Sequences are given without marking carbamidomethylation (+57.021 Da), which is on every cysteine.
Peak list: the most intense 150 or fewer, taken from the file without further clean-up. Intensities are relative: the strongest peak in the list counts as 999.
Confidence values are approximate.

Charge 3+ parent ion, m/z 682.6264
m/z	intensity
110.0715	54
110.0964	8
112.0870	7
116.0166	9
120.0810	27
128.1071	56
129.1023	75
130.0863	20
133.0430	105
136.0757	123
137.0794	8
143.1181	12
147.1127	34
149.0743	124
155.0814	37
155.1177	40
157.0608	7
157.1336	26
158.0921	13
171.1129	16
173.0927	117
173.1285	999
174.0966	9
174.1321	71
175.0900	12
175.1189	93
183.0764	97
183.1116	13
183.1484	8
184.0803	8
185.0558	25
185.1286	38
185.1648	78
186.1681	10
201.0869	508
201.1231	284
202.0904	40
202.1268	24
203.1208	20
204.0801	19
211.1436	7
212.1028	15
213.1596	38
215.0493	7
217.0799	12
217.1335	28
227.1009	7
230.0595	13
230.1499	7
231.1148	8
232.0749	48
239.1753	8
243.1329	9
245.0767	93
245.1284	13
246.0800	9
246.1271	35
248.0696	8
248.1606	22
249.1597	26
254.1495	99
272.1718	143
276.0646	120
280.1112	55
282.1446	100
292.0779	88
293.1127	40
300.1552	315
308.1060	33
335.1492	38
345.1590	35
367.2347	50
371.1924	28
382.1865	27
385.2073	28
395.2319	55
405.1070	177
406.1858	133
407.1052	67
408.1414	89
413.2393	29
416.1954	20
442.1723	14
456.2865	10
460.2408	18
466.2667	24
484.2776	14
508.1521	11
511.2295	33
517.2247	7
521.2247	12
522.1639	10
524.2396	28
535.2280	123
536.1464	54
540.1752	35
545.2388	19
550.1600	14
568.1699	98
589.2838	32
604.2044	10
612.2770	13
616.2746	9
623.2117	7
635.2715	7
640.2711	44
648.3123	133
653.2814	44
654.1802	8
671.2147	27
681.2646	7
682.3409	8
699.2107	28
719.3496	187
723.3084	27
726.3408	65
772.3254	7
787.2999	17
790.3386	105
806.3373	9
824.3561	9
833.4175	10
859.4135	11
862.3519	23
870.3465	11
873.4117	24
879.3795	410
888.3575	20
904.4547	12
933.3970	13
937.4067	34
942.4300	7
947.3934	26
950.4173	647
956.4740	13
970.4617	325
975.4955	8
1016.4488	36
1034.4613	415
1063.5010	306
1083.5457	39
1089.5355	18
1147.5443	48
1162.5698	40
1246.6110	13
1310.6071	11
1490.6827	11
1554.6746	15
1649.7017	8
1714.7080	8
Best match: TVMCDEYIPFHEEM[Oxidation]TK - 0.99
Formula: C88H132N20O30S3
Precursor mass error: -0.3 ppm
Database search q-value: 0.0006
Organism: Spodoptera frugiperda
Neutral mass: 2044.857 Da
Order not fixed by the main ion series: T1-V2, D5-E6, E13-M14
Identified fragments:
imm. H 110.07
imm. F 120.08
y1-18 129.10
y1-17 130.09
imm. C(cam) 133.04
imm. Y 136.08
imm. Y M+1 137.08
y1 147.11
a2 173.13
a2 M+1 174.13
b2-18 183.11
b2 201.12
b2 M+1 202.13
y2-18 230.15
y2 248.16
int. PFH 382.19
int. CDE 405.11
int. MCD 407.11
int. DEY 408.14
y4-64 460.24
int. PFHE 511.23
int. DEYI 521.22
y4 524.24
int. MCDE 536.15
int. CDEY 568.17
y5-64 589.28
y5-18 635.27
int. PFHEE 640.27
y5 653.28
y6-64 726.34
y6-18 772.33
y6 790.34
y7-64 873.41
y7 937.41
y8-64 970.46
y8-18 1016.45
y8 1034.46
y9-64 1083.55
y9 1147.54
y10-64 1246.61
y10 1310.61
y12-64 1490.68
y12 1554.67
y13 1714.71

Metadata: The study covers Spodoptera frugiperda and Trichoplusia ni. Experimental condition: strain: Sf21; material: cells; extract: tryptic peptides, high pH reversed-phase prefractionated; method: MaxQuant Andromeda peak list, HCD FTMS. The proteins underwent trypsin digestion. The peak lists were processed by MaxQuant, which moves fragments of known charge to their 1+ m/z.